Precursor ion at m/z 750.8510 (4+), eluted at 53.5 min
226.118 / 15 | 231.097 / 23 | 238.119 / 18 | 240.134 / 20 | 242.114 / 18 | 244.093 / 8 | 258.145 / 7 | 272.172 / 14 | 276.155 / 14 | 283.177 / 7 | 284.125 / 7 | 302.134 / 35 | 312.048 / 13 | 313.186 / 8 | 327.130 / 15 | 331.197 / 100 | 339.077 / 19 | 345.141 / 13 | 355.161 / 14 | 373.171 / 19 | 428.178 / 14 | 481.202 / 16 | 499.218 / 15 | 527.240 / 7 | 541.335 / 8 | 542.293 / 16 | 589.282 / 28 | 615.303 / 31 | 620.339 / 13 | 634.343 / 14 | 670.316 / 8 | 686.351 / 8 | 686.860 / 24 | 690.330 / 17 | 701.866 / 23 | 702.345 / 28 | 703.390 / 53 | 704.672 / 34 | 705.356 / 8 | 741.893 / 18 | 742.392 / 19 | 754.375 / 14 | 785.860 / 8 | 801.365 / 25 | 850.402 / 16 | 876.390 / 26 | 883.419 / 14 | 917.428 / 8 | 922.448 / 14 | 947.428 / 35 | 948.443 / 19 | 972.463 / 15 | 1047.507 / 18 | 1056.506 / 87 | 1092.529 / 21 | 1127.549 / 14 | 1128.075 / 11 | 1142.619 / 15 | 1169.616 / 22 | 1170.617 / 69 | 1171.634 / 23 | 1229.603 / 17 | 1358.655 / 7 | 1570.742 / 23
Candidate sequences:
#1 GEGTTATEAAPATGSKPDEPGKAGETPSEEK	0.90
Chemical formula: C123H198N34O53
Theoretical neutral mass: 2999.3843 Da
Intensity explained: 43%
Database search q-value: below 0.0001
Source protein: Neuromodulin (EGK_11312, G7MKD0)
Protein positions: 119-149
Fragment annotation: 240.134 [internal AAP] | 244.093 [b3] | 258.145 [y2-H2O] | 276.155 [y2] | 283.177 [internal PGK] | 284.125 [internal EPG] | 302.134 [internal ATE] | 313.186 [internal SKP] | 327.130 [b4-H2O] | 345.141 [b4] | 373.171 [internal ATEA] | 428.178 [b5-H2O] | 499.218 [b6-H2O] | 542.293 [internal PATGSK] | 589.282 [y5] | 615.303 [y12^2+] | 690.330 [y6] | 704.672 [y21^3+] | 785.860 [y15^2+] | 801.365 [y7-H2O] | 876.390 [y8] | 947.428 [y9] | 972.463 [y19^2+] | 1047.507 [y21-H2O^2+] | 1056.506 [y21^2+] | 1127.549 [y23^2+] | 1229.603 [y12] | 1358.655 [y13]

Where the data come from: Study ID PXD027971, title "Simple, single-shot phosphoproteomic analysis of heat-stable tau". The study covers Macaca mulatta and Rattus norvegicus. Sample details: material: dorsolateral prefrontal cortex; time: 25.3 years of age; age group: aged; extract: heat-stable fraction, TiO2 phosphopeptide enrichment. The peptides result from digestion with trypsin. Mass spectrometer used: Q Exactive.